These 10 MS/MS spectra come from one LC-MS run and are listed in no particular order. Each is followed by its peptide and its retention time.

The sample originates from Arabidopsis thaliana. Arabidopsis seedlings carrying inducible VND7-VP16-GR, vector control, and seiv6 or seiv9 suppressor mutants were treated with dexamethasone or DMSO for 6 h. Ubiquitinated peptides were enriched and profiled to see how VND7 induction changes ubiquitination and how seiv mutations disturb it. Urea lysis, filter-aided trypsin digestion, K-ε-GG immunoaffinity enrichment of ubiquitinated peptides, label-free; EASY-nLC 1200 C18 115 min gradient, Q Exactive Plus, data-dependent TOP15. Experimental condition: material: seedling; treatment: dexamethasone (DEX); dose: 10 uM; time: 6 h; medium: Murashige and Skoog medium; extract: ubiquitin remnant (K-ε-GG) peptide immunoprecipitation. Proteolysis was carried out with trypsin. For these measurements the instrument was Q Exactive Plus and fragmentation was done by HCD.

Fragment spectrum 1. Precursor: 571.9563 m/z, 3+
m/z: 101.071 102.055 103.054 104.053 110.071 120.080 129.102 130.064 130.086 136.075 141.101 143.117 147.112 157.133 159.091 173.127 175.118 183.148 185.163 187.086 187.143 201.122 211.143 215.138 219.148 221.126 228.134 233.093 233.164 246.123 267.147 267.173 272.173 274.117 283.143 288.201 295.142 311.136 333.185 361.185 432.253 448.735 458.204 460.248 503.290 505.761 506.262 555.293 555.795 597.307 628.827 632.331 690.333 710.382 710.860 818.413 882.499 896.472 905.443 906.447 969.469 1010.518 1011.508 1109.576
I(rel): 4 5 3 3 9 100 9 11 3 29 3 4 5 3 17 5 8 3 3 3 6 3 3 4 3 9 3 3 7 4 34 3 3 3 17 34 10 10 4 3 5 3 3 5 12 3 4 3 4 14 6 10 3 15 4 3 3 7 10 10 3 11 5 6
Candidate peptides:
* FFYFVNWLHGDIR 0.99
Assigned peaks: 110.071 is immonium H, 120.080 is immonium F, 136.075 is immonium Y, 159.091 is immonium W, 175.118 is y1, 267.147 is a2, 283.143 is int. FY-CO, 288.201 is y2, 295.142 is b2, 311.136 is int. FY, 361.185 is int. FVN, 448.735 is y7(2+), 458.204 is b3, 460.248 is y4, 505.761 is y8(2+), 555.293 is y9(2+), 555.795 is y9(2+)+i, 597.307 is y5, 628.827 is y10(2+), 710.382 is y6, 896.472 is y7, 1010.518 is y8, 1109.576 is y9
Looks chimeric with: TFMTNLVSWEAVSAR (3+), giving 333.185 is y3, 432.253 is y4, 503.290 is y5, 632.331 is y6, 818.413 is y7, 905.443 is y8
Eluted at 87.9 min

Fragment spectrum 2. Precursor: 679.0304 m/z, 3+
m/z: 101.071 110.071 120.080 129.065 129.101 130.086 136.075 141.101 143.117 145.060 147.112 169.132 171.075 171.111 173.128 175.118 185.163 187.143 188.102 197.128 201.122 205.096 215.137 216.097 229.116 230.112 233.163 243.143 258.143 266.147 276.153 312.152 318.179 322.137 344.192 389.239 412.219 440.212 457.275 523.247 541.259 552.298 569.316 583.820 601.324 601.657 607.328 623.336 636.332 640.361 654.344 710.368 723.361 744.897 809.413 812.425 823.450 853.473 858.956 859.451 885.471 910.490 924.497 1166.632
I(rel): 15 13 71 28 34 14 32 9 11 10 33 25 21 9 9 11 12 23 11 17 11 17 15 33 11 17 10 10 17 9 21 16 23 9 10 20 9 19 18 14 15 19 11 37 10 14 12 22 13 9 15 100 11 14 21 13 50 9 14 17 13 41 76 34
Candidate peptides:
* AGSPVDQTIK(gg)TLSAYLEK 0.99
Assigned peaks: 101.071 is a2, 129.065 is b2, 129.101 is y1-H2O, 130.086 is y1-NH3, 136.075 is immonium Y, 145.060 is int. GS, 147.112 is y1, 169.132 is int. PV-CO, 173.128 is int. LS-CO, 187.143 is int. TI-CO, 188.102 is a3, 197.128 is int. PV, 201.122 is int. LS, 215.137 is int. TI, 216.097 is b3, 230.112 is int. QT, 258.143 is y2-H2O, 276.153 is y2, 312.152 is int. PVD, 322.137 is int. SAY, 344.192 is int. K(gg)T, 389.239 is y3, 412.219 is b5, 440.212 is int. PVDQ, 457.275 is int. TIK(gg), 541.259 is int. PVDQT, 552.298 is y4, 583.820 is y9(2+), 607.328 is y15(3+), 623.336 is y5, 640.361 is y10(2+), 654.344 is b12-H2O(2+), 710.368 is y6, 812.425 is y13(2+), 823.450 is y7, 910.490 is y15(2+), 924.497 is y8, 1166.632 is y9
Eluted at 87.3 min

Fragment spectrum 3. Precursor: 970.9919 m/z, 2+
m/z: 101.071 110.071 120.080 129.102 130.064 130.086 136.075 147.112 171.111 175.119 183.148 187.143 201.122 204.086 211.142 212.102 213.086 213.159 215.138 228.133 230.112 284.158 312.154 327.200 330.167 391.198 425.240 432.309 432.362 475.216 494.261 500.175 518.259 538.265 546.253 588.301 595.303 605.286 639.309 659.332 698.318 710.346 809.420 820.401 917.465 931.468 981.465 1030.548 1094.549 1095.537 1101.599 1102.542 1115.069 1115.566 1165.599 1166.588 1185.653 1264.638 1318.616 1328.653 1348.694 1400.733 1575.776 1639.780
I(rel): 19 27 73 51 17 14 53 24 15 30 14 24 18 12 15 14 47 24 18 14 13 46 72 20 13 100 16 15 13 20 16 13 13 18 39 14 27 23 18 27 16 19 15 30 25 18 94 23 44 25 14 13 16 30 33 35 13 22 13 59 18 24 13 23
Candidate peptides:
* TSLPDVYAIGDVATFPM(ox)K 0.98
Assigned peaks: 120.080 is immonium F, 129.102 is y1-H2O, 130.086 is y1-NH3, 136.075 is immonium Y, 147.112 is y1, 171.111 is int. IG, 183.148 is int. LP-CO, 201.122 is int. SL, 211.142 is int. LP, 213.086 is int. PD, 284.158 is b3-H2O, 312.154 is int. PDV, 327.200 is y3-CH4SO, 391.198 is y3, 425.240 is int. LPDV, 475.216 is int. PDVY, 538.265 is y4, 546.253 is int. PDVYA, 595.303 is b6-H2O, 639.309 is y5, 659.332 is int. PDVYAI, 710.346 is y6, 809.420 is y7, 820.401 is y15(2+), 917.465 is y9-CH4SO, 981.465 is y9, 1030.548 is y10-CH4SO, 1094.549 is y10, 1165.599 is y11, 1328.653 is y12, 1639.780 is y15
Eluted at 83.0 min

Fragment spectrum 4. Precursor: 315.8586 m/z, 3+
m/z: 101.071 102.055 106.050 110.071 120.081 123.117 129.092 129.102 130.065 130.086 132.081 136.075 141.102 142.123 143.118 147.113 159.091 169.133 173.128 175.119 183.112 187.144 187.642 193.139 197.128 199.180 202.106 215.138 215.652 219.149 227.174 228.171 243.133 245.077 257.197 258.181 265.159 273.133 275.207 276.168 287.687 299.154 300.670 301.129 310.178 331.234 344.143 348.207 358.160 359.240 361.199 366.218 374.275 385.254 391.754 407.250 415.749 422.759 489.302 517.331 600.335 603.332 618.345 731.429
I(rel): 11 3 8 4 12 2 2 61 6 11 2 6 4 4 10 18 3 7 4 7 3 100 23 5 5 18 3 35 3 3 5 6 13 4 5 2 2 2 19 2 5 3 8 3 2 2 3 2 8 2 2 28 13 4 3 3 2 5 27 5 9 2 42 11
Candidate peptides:
* TLLEDVKK 0.99
Assigned peaks: 102.055 is immonium E, 129.102 is y1-H2O, 130.086 is y1-NH3, 147.113 is y1, 187.144 is a2, 187.642 is y3(2+), 197.128 is b2-H2O, 199.180 is int. LL-CO, 215.138 is b2, 227.174 is int. LL, 228.171 is int. VK, 243.133 is int. LE, 245.077 is int. ED, 257.197 is y2-H2O, 258.181 is y2-NH3, 275.207 is y2, 300.670 is y5-H2O(2+), 344.143 is int. EDV, 358.160 is int. LED, 366.218 is y6(2+), 374.275 is y3, 422.759 is y7(2+), 489.302 is y4, 600.335 is y5-H2O, 618.345 is y5, 731.429 is y6
Eluted at 26.8 min

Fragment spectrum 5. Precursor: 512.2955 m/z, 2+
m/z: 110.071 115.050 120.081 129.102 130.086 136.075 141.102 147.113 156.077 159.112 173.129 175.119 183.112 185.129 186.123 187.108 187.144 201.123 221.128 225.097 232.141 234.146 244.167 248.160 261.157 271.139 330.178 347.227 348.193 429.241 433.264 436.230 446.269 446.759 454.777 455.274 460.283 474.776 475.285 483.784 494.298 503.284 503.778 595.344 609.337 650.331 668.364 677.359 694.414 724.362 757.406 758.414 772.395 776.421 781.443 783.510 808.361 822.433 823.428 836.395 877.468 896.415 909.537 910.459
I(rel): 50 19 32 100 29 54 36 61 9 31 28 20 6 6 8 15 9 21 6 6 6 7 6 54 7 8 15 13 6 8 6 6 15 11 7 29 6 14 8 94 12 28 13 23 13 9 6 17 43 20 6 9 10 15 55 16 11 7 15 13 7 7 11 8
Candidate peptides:
* K(gg)SVTFVTK 0.99
Assigned peaks: 120.081 is immonium F, 129.102 is y1-H2O, 130.086 is y1-NH3, 147.113 is y1, 248.160 is y2, 330.178 is b2, 347.227 is y3, 348.193 is int. VTF, 429.241 is b3, 494.298 is y4, 503.284 is precursor-H2O(2+), 503.778 is precursor-NH3(2+), 595.344 is y5, 677.359 is b5, 694.414 is y6, 758.414 is b6-H2O, 776.421 is b6, 781.443 is y7, 877.468 is b7
Eluted at 18.0 min

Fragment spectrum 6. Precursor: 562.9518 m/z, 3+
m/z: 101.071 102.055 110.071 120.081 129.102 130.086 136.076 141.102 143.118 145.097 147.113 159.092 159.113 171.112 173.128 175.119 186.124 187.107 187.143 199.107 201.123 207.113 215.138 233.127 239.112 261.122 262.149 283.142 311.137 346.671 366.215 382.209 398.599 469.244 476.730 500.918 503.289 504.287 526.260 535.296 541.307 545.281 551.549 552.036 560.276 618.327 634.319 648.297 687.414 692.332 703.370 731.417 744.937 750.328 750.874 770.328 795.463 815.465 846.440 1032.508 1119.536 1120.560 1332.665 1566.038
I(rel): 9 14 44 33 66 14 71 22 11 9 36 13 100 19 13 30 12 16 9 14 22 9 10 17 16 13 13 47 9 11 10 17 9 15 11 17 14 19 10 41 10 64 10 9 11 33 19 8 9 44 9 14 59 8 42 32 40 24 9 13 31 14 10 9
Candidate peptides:
* SVPANVSGEDINK(gg)SR 0.99
Assigned peaks: 102.055 is immonium E, 159.113 is a2, 175.119 is y1, 187.107 is b2, 262.149 is y2, 283.142 is int. PAN, 366.215 is y5(2+), 382.209 is int. VPAN, 469.244 is b5, 500.918 is y13(3+), 504.287 is y3, 526.260 is int. PANVSG, 560.276 is y9(2+), 618.327 is y4, 731.417 is y5, 750.874 is y13(2+), 846.440 is y6, 1032.508 is y8, 1119.536 is y9, 1332.665 is y11
Eluted at 27.6 min

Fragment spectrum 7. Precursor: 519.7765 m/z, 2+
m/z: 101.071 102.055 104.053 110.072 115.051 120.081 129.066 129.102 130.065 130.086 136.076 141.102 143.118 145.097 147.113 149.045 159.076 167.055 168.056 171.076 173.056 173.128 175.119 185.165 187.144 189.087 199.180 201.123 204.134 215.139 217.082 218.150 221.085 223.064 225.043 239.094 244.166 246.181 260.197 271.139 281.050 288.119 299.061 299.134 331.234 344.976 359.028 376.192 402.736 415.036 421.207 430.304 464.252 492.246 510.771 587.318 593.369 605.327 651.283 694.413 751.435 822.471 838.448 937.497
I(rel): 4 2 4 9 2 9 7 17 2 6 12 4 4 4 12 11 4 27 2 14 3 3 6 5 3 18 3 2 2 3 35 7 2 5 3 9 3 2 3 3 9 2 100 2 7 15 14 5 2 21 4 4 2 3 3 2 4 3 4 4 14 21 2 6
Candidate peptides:
* TDAGTYVIAK 0.99
Assigned peaks: 129.102 is y1-H2O, 130.086 is y1-NH3, 136.076 is immonium Y, 147.113 is y1, 189.087 is a2, 201.123 is y2-NH3, 217.082 is b2, 218.150 is y2, 288.119 is b3, 331.234 is y3, 402.736 is y8-H2O(2+), 421.207 is int. GTYV, 430.304 is y4, 510.771 is precursor-H2O(2+), 593.369 is y5, 694.413 is y6, 751.435 is y7, 822.471 is y8, 937.497 is y9
Eluted at 30.3 min

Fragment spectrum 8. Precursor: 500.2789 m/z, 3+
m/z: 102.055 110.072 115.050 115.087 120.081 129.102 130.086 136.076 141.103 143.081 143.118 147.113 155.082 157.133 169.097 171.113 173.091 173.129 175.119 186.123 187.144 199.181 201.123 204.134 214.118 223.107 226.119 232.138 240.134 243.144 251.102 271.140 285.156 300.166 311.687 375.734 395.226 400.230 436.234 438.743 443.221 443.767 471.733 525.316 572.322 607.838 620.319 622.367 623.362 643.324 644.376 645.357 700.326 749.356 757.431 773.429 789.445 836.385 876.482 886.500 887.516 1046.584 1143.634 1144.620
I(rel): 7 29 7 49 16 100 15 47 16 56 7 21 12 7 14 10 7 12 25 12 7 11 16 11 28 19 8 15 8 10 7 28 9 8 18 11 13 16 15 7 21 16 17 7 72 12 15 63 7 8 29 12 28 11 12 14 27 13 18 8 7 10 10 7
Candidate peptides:
* AAAAAPGLSPK(gg)TTTK 0.99
Assigned peaks: 115.087 is a2, 129.102 is y1-H2O, 130.086 is y1-NH3, 143.081 is b2, 147.113 is y1, 186.123 is a3, 214.118 is b3, 226.119 is int. APG, 240.134 is int. AAP, 285.156 is b4, 395.226 is y6(2+), 438.743 is y7(2+), 572.322 is y10(2+), 607.838 is y11(2+), 789.445 is y6, 876.482 is y7, 1046.584 is y9, 1143.634 is y10
Eluted at 21.1 min

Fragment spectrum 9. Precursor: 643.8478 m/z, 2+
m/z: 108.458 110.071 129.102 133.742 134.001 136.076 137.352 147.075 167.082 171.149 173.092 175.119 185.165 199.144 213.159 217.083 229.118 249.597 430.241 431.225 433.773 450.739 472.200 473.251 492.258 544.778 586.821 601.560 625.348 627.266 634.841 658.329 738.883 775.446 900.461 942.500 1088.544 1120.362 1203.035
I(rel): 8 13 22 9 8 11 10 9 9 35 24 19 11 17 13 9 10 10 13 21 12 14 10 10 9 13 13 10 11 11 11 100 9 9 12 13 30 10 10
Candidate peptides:
* VVSTK(gg)PMPGTR 0.99
Assigned peaks: 171.149 is a2, 175.119 is y1, 199.144 is b2, 430.241 is y4, 431.225 is int. STK(gg), 450.739 is y7(2+), 492.258 is y8-H2O(2+), 544.778 is y9(2+), 634.841 is precursor-H2O(2+), 658.329 is y6, 900.461 is y7, 1088.544 is y9
Eluted at 16.8 min

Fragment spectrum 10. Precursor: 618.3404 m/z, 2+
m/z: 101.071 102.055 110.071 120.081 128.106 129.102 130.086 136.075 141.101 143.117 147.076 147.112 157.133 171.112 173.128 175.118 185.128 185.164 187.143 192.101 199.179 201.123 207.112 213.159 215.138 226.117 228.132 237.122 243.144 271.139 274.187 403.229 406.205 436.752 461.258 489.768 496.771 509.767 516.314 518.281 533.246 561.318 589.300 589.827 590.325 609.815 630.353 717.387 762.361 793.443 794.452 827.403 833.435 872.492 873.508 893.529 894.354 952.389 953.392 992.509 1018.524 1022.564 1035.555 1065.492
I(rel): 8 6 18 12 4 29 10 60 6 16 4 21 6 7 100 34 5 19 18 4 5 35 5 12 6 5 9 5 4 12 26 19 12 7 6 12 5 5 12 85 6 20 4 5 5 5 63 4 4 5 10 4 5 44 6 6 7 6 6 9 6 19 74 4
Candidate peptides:
* SIYK(gg)NLEVR 0.99
Assigned peaks: 102.055 is immonium E, 136.075 is immonium Y, 173.128 is a2, 175.118 is y1, 201.123 is b2, 228.132 is int. NL, 274.187 is y2, 403.229 is y3, 406.205 is int. YK(gg), 436.752 is y6(2+), 509.767 is y7-NH3(2+), 516.314 is y4, 518.281 is y7(2+), 589.300 is b4-NH3, 630.353 is y5, 872.492 is y6, 1018.524 is y7-NH3, 1035.555 is y7
Eluted at 35.2 min